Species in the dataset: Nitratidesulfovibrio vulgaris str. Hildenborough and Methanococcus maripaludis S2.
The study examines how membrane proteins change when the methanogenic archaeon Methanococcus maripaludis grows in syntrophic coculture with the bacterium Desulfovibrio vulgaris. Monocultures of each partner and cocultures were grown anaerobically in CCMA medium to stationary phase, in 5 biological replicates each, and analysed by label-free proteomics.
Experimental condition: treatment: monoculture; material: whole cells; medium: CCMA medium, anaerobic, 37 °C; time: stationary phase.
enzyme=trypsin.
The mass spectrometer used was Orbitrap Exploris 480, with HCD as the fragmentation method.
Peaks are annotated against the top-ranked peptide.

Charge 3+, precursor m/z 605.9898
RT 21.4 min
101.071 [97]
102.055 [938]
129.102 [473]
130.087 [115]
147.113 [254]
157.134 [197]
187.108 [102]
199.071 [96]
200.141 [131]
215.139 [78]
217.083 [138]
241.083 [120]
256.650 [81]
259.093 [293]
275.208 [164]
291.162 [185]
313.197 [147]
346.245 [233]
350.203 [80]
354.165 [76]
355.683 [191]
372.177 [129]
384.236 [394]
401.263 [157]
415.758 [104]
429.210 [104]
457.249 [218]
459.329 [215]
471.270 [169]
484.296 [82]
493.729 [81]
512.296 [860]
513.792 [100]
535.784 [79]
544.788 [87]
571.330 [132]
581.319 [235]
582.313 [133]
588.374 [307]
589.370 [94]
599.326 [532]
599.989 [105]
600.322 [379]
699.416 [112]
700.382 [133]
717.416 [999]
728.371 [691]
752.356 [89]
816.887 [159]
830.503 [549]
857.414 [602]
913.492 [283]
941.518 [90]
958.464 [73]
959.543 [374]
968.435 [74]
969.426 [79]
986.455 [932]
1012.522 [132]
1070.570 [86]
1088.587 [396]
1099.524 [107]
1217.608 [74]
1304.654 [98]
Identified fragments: [(101.071, "Q immonium"), (102.055, "E immonium"), (129.102, "y1-H2O"), (130.087, "y1-NH3"), (147.113, "y1"), (199.071, "internal SE-H2O"), (200.141, "internal AK"), (217.083, "internal SE"), (241.083, "internal EE-H2O"), (256.650, "b5(2+)"), (259.093, "internal EE"), (275.208, "y2"), (291.162, "b6-H2O(2+)"), (313.197, "b3"), (346.245, "y3"), (350.203, "y6-H2O(2+)"), (354.165, "internal EEI-H2O"), (355.683, "b7-H2O(2+)"), (372.177, "internal EEI"), (384.236, "b4"), (415.758, "y7(2+)"), (429.210, "b8(2+)"), (459.329, "y4"), (471.270, "y8-H2O(2+)"), (484.296, "a5"), (493.729, "b9(2+)"), (512.296, "b5"), (535.784, "y9-H2O(2+)"), (544.788, "y9(2+)"), (571.330, "a6"), (581.319, "b6-H2O"), (588.374, "y5"), (599.326, "b6"), (599.989, "p-H2O(3+)"), (700.382, "y6-NH3"), (717.416, "y6"), (728.371, "b7"), (830.503, "y7"), (857.414, "b8"), (941.518, "y8-H2O"), (958.464, "a9"), (959.543, "y8"), (968.435, "b9-H2O"), (969.426, "b9-NH3"), (986.455, "b9"), (1070.570, "y9-H2O"), (1088.587, "y9"), (1099.524, "b10"), (1304.654, "y11")]
Assignment: RGVAQSEEEIEEIAKK
Conf.: near certain, 99%
Theoretical neutral mass: 1814.9374 Da
Cleavages seen: 13 of 15
Species: Methanococcus maripaludis
Observed mass: 1814.948 Da